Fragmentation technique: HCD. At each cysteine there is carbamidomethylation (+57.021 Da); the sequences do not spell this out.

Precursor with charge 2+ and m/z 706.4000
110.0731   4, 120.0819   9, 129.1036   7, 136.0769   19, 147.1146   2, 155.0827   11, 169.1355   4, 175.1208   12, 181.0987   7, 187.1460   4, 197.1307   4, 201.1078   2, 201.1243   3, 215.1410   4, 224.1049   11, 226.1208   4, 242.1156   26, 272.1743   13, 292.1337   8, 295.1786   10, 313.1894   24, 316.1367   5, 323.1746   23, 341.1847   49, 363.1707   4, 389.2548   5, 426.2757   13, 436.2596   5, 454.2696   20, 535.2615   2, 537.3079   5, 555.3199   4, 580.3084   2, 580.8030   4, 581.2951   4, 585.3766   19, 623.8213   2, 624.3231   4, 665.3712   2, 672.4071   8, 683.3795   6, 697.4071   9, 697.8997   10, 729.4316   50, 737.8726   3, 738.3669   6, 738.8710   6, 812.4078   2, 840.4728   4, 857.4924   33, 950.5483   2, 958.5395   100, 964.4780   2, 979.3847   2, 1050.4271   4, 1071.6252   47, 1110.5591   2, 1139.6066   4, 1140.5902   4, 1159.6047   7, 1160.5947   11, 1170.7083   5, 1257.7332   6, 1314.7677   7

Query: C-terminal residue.
R, arginine.

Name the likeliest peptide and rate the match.
PGSVITQGSPVTLR (prob. 99%)

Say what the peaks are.
155.0827 b2
169.1355 internal PV-CO
175.1208 y1
187.1460 internal IT-CO
197.1307 internal PV
201.1243 internal VT
215.1410 internal IT
224.1049 b3-H2O
242.1156 b3
313.1894 a4
323.1746 b4-H2O
341.1847 b4
389.2548 y3
426.2757 a5
436.2596 b5-H2O
454.2696 b5
537.3079 b6-H2O
555.3199 b6
585.3766 y5
665.3712 b7-H2O
672.4071 y6
683.3795 b7
729.4316 y7
857.4924 y8
958.5395 y9
1071.6252 y10
1257.7332 y12

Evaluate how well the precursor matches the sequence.
Using the theoretical m/z of 706.3988, one obtains an error of +1.7 ppm.